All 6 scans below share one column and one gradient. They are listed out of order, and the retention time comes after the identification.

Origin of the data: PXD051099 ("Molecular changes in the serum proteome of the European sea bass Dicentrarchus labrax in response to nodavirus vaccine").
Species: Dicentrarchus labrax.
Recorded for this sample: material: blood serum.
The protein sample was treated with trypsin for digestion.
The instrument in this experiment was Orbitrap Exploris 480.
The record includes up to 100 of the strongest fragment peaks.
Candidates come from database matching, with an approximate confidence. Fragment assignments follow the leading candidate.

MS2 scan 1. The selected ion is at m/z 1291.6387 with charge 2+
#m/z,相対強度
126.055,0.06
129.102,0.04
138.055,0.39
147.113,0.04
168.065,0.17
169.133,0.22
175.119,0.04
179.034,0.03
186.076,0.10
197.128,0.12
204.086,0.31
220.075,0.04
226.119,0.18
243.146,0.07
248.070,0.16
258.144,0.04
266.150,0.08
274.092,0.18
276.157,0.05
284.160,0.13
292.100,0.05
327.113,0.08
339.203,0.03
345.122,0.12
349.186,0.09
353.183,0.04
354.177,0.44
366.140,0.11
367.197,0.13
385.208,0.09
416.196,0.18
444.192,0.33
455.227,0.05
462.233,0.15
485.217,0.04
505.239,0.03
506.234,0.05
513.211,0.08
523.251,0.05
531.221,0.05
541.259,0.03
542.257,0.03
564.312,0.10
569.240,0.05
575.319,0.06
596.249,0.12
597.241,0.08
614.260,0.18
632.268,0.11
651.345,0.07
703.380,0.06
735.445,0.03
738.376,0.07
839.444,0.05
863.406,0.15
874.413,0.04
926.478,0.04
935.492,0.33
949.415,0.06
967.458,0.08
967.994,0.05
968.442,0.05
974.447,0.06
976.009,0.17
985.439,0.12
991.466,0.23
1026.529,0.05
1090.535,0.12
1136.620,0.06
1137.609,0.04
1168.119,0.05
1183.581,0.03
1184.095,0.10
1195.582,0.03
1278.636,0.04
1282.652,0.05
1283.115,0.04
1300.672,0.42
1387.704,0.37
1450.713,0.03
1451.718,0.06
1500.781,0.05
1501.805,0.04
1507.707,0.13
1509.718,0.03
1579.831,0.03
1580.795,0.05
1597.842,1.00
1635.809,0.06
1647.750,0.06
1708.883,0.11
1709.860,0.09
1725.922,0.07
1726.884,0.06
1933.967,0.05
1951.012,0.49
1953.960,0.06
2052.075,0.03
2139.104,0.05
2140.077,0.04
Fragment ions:
m/z 147.11: y1 +K
m/z 276.16: y2 +E
m/z 462.23: y3 +W
m/z 575.32: y4 +L
m/z 703.38: y5 +Q
m/z 863.41: y6 +C[Carbamidomethyl]
m/z 991.47: y7 +Q
m/z 1090.54: y8 +V
m/z 1300.67: y10 +PL
m/z 1387.70: y11 +S
m/z 1500.78: y12 +I
m/z 1597.84: y13 +P
m/z 1725.92: y14 +Q
m/z 1951.01: y16 +PQ
m/z 976.01: y16^2+
m/z 2052.08: y17 +T
m/z 1026.53: y17^2+
m/z 2139.10: y18 +S
m/z 1168.12: y20^2+ +PV
m/z 248.07: b2 +C[Carbamidomethyl]S
m/z 345.12: b3 +P
m/z 444.19: b4 +V
m/z 531.22: b5 +S
m/z 632.27: b6 +T
m/z 985.44: b9 +PQQ
m/z 1195.58: b11 +PI
m/z 129.10: y1-H2O
m/z 258.14: y2-H2O
m/z 974.45: y7-NH3
m/z 1579.83: y13-H2O
m/z 1580.80: y13-NH3
m/z 1708.88: y14-NH3
m/z 1933.97: y16-NH3
m/z 327.11: b3-H2O
m/z 513.21: b5-H2O
m/z 614.26: b6-H2O
m/z 220.08: a2
m/z 416.20: a4
m/z 1282.65: p-H2O^2+
m/z 1283.12: p-NH3^2+
m/z 169.13: int. PV-CO
m/z 197.13: int. PV
m/z 226.12: int. PQ
m/z 266.15: int. SPV-H2O
m/z 284.16: int. SPV
m/z 339.20: int. QPI
m/z 354.18: int. PQQ
m/z 385.21: int. PVST
m/z 455.23: int. TPQQ
m/z 564.31: int. PQQPI
m/z 651.35: int. PQQPIS
Sequence: C[Carbamidomethyl]SPVSTPQQPISPLVQC[Carbamidomethyl]QLWEK
Match confidence: 99%
RT: 78.9 min

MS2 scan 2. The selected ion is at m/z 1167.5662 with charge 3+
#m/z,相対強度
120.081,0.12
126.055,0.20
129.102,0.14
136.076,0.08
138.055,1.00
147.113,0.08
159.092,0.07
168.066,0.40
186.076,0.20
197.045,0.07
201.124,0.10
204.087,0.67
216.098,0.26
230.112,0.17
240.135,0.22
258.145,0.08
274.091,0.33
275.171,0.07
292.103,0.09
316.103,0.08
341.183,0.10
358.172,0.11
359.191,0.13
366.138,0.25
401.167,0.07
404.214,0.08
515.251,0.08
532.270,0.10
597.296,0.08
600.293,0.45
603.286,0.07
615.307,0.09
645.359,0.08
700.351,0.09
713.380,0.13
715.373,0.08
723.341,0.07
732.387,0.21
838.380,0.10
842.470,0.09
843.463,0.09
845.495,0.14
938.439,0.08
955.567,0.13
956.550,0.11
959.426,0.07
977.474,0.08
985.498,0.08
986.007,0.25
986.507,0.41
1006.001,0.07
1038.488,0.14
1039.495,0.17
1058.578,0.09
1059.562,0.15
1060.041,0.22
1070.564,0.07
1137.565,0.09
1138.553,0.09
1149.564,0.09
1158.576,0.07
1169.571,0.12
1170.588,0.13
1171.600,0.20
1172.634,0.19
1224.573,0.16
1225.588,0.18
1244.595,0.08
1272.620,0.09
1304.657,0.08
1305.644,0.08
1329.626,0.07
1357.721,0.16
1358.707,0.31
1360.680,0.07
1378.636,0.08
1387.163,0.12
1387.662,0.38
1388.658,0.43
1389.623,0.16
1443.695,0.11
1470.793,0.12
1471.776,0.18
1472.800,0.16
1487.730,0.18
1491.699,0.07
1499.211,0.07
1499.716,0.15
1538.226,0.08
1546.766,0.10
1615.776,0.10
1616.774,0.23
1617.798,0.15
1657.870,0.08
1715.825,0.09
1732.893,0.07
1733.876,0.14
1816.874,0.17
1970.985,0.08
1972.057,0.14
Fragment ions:
m/z 147.11: y1 +K
m/z 275.17: y2 +Q
m/z 404.21: y3 +E
m/z 532.27: y4 +Q
m/z 645.36: y5 +L
m/z 732.39: y6 +S
m/z 1058.58: y9 +NVL
m/z 1304.66: y11 +MD
m/z 1546.77: y13 +NK
m/z 1006.00: y17^2+
m/z 1170.59: y20^2+ +SLE
m/z 1272.62: y22^2+ +GF
m/z 1329.63: y23^2+ +N
m/z 1387.16: y24^2+ +D
m/z 1443.70: y25^2+ +L
m/z 258.15: b3 +ASV
m/z 359.19: b4 +T
m/z 615.31: b6 +QQ
m/z 129.10: y1-H2O
m/z 515.25: y4-NH3
m/z 715.37: y6-NH3
m/z 1378.64: y24-NH3^2+
m/z 1499.21: y26-NH3^2+
m/z 240.14: b3-H2O
m/z 341.18: b4-H2O
m/z 597.30: b6-H2O
m/z 120.08: imm(F)
m/z 1499.72: y26-NH3^2+ isotope
Sequence: ASVTQQLDNGFSLETTFDNKMDNVLSLQEQK
Match confidence: 99%
RT: 93.1 min

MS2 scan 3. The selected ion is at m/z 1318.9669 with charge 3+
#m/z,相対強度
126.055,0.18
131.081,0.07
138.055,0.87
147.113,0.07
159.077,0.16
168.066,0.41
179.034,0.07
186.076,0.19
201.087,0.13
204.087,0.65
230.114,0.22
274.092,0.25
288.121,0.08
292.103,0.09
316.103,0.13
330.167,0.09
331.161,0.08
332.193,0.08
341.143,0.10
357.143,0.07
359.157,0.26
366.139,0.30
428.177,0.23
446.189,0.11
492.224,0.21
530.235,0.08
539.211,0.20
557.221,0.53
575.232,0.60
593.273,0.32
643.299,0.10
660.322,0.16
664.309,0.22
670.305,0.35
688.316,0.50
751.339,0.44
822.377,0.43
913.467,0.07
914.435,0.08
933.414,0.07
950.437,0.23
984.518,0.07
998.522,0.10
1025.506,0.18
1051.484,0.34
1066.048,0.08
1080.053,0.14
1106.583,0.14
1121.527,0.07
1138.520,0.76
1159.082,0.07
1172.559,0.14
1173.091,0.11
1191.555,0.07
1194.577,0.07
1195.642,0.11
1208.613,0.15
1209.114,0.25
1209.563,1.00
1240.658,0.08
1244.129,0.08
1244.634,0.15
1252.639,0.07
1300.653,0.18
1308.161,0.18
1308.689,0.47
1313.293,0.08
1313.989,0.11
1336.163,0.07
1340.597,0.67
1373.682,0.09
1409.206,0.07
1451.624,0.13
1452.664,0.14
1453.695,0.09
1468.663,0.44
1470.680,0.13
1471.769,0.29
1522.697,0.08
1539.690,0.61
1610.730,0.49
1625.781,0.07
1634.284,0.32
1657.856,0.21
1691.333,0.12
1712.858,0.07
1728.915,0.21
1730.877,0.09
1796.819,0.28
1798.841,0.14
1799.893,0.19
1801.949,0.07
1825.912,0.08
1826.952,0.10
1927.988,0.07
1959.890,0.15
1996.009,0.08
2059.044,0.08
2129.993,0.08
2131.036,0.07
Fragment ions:
m/z 147.11: y1 +K
m/z 332.19: y3 +NA
m/z 492.22: y4 +C[Carbamidomethyl]
m/z 593.27: y5 +T
m/z 664.31: y6 +A
m/z 751.34: y7 +S
m/z 822.38: y8 +A
m/z 950.44: y9 +Q
m/z 1051.48: y10 +T
m/z 1138.52: y11 +S
m/z 1209.56: y12 +A
m/z 1340.60: y13 +M
m/z 1468.66: y14 +Q
m/z 1539.69: y15 +A
m/z 1610.73: y16 +A
m/z 1796.82: y17 +W
m/z 1959.89: y18 +Y
m/z 2129.99: y20 +GL
m/z 1634.28: y30^2+
m/z 159.08: b2 +SA
m/z 230.11: b3 +A
m/z 359.16: b4 +E
m/z 446.19: b5 +S
m/z 575.23: b6 +E
m/z 688.32: b7 +L
m/z 643.30: b12^2+
m/z 1712.86: b16
m/z 1825.91: b17 +L
m/z 913.47: b17^2+
m/z 1996.01: b19 +GL
m/z 998.52: b19^2+
m/z 1080.05: b20^2+ +Y
m/z 1173.09: b21^2+ +W
m/z 1208.61: b22^2+ +A
m/z 1244.13: b23^2+ +A
m/z 1308.16: b24^2+ +Q
m/z 1373.68: b25^2+ +M
m/z 1409.21: b26^2+ +A
m/z 933.41: y9-NH3
m/z 1191.56: y12-H2O
m/z 1451.62: y14-NH3
m/z 1625.78: y30-NH3^2+
m/z 341.14: b4-H2O
m/z 428.18: b5-H2O
m/z 557.22: b6-H2O
m/z 670.31: b7-H2O
m/z 131.08: a2
m/z 331.16: a4
m/z 660.32: a7
m/z 1313.29: p-NH3^3+
m/z 201.09: int. AE
m/z 288.12: int. AES
m/z 330.17: int. SEL
m/z 1209.11: b22^2+ isotope
m/z 1244.63: b23^2+ isotope
Sequence: SAAESELPENEKKDALLGLYWAAQMASTQASATC[Carbamidomethyl]NAK
Match confidence: 99%
RT: 89.1 min

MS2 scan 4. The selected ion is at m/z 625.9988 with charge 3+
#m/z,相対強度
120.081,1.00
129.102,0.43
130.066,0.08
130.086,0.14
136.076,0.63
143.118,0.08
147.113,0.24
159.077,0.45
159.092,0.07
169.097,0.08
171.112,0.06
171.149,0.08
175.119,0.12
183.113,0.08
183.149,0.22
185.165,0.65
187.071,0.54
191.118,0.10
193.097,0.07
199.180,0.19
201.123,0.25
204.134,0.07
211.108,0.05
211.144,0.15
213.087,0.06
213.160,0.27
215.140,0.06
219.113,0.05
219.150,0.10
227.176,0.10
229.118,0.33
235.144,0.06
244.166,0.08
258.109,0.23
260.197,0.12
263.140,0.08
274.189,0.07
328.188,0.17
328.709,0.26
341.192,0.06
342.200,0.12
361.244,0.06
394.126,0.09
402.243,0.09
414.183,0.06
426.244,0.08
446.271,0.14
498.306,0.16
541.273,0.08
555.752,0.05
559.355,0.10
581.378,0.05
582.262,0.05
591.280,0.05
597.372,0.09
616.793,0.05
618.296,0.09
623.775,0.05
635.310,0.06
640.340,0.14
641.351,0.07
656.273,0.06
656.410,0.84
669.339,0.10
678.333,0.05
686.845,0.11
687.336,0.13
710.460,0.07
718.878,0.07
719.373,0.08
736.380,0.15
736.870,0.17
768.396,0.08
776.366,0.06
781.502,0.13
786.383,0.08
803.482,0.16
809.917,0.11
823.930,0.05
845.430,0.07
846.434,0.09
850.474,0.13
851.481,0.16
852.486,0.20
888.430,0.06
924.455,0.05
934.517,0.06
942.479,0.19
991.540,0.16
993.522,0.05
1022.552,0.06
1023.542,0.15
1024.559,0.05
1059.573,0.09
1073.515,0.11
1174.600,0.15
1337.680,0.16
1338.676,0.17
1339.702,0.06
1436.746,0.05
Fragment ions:
m/z 175.12: y1 +R
m/z 446.27: y4 +TLG
m/z 559.36: y5 +L
m/z 656.41: y6 +P
m/z 328.71: y6^2+
m/z 803.48: y7 +F
m/z 402.24: y7^2+
m/z 934.52: y8 +M
m/z 991.54: y9 +G
m/z 618.30: b6
m/z 786.38: b8 +PA
m/z 942.48: b10 +VG
m/z 1073.52: b11 +M
m/z 183.11: b2-NH3
m/z 924.46: b10-H2O
m/z 120.08: imm(F)
Sequence: AKMEGTPAVGMFPLTLGR
Match confidence: 99%
Likely co-fragmented peptide: IVEVVYDDYALVHTIK, charge 3, m/z 626.34; its peaks: y1 147.11, b2 213.16, y2 260.20, b3 342.20, y3 361.24, y4 498.31, y5 597.37, y6 710.46, y11 1337.68, y12 1436.75
RT: 74.6 min

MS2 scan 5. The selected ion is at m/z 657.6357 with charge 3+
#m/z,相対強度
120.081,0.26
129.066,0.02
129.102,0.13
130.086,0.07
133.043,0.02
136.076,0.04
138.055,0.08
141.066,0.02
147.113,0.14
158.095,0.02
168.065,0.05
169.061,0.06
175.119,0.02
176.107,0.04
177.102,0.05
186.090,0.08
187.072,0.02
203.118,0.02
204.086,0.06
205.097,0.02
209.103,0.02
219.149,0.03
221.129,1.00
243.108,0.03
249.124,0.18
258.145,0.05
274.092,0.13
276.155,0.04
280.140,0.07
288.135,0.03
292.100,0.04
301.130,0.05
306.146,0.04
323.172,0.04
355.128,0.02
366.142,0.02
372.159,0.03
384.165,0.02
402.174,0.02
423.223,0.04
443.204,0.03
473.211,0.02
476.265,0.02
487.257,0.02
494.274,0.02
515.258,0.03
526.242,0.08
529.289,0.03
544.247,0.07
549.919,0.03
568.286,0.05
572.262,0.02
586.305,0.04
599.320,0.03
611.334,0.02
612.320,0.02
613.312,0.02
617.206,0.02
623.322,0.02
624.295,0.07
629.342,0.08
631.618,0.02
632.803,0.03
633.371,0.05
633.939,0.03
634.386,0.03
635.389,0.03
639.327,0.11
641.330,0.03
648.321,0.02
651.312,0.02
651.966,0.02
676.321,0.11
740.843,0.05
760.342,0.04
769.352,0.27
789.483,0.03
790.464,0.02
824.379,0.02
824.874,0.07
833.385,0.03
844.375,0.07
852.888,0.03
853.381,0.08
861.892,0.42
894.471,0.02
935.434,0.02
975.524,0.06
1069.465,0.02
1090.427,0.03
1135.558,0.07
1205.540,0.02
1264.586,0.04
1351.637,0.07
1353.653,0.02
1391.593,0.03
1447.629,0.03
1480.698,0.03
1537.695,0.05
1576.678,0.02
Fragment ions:
m/z 147.11: y1 +K
m/z 276.16: y2 +E
m/z 423.22: y3 +F
m/z 633.37: y5 +PL
m/z 975.52: y8 +GER
m/z 1135.56: y9 +C[Carbamidomethyl]
m/z 568.29: y9^2+
m/z 1264.59: y10 +E
m/z 632.80: y10^2+
m/z 1351.64: y11 +S
m/z 676.32: y11^2+
m/z 740.84: y12^2+ +E
m/z 1537.70: y13 +G
m/z 769.35: y13^2+
m/z 833.39: y14^2+ +Q
m/z 861.89: y15^2+ +G
m/z 935.43: y16^2+ +F
m/z 249.12: b2 +TF
m/z 306.15: b3 +G
m/z 129.10: y1-H2O
m/z 130.09: y1-NH3
m/z 258.15: y2-H2O
m/z 624.30: y10-NH3^2+
m/z 760.34: y13-H2O^2+
m/z 824.38: y14-H2O^2+
m/z 824.87: y14-NH3^2+
m/z 852.89: y15-H2O^2+
m/z 853.38: y15-NH3^2+
m/z 288.14: b3-H2O
m/z 473.21: b5-H2O
m/z 221.13: a2
m/z 651.97: p-NH3^3+
m/z 169.06: int. GE-H2O
m/z 177.10: int. FG-CO
m/z 186.09: int. GQ
m/z 187.07: int. GE
m/z 205.10: int. FG
m/z 243.11: int. GQG
m/z 487.26: int. PLFE
m/z 120.08: imm(F)
m/z 133.04: imm(C(cam))
Sequence: TFGQGESEC[Carbamidomethyl]GERPLFEK
Match confidence: 99%
RT: 40.9 min

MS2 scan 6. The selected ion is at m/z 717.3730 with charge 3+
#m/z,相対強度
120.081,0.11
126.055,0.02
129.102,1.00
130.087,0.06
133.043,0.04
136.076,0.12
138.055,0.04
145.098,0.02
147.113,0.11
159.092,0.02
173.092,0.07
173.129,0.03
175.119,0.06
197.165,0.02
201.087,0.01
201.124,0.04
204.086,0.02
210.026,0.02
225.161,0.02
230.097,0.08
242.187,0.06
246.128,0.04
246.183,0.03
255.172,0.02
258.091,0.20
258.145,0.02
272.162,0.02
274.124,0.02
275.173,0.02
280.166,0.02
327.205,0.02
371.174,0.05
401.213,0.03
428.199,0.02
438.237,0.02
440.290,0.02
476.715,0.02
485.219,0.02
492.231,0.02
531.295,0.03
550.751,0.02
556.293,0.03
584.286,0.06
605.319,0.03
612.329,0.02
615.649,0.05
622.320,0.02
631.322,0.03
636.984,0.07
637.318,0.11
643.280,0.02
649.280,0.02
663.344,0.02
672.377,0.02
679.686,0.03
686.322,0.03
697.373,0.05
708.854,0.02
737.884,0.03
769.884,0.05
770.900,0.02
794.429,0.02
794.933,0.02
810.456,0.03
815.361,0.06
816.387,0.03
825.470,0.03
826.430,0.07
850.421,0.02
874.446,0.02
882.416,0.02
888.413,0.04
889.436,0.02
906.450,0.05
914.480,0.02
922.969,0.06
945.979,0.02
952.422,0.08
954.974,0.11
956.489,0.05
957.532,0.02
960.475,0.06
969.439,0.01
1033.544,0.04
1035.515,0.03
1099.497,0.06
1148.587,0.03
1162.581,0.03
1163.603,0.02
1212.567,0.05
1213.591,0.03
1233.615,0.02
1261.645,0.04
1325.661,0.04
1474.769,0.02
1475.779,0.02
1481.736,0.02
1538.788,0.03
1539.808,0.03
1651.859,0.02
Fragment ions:
m/z 147.11: y1 +K
m/z 275.17: y2 +Q
m/z 438.24: y3 +Y
m/z 686.32: y5 +TM[Oxidation]
m/z 815.36: y6 +E
m/z 952.42: y7 +H
m/z 476.72: y7^2+
m/z 1099.50: y8 +F
m/z 1212.57: y9 +L
m/z 1325.66: y10 +I
m/z 663.34: y10^2+
m/z 1481.74: y12 +GV
m/z 1538.79: y13 +G
m/z 769.88: y13^2+
m/z 1651.86: y14 +I
m/z 826.43: y14^2+
m/z 906.45: y15^2+ +C[Carbamidomethyl]
m/z 954.97: y16^2+ +P
m/z 636.98: y16^3+
m/z 679.69: y17^3+ +K
m/z 242.19: b2 +IK
m/z 825.47: b8
m/z 129.10: y1-H2O
m/z 130.09: y1-NH3
m/z 258.15: y2-NH3
m/z 622.32: y5-CH4SO
m/z 1474.77: y13-CH4SO
m/z 794.43: y14-CH4SO^2+
m/z 874.45: y15-CH4SO^2+
m/z 922.97: y16-CH4SO^2+
m/z 945.98: y16-H2O^2+
m/z 225.16: b2-NH3
m/z 327.21: int. IGGV
m/z 371.17: int. PC[Carbamidomethyl]I
m/z 428.20: int. PC[Carbamidomethyl]IG
m/z 485.22: int. PC[Carbamidomethyl]IGG
m/z 584.29: int. PC[Carbamidomethyl]IGGV
m/z 120.08: imm(F)
m/z 133.04: imm(C(cam))
m/z 136.08: imm(Y)
m/z 637.32: y16^3+ isotope
m/z 794.93: y14-CH4SO^2+ isotope
m/z 1475.78: y13-CH4SO isotope
Sequence: IKPC[Carbamidomethyl]IGGVILFHETM[Oxidation]YQK
Match confidence: 99%
RT: 55.2 min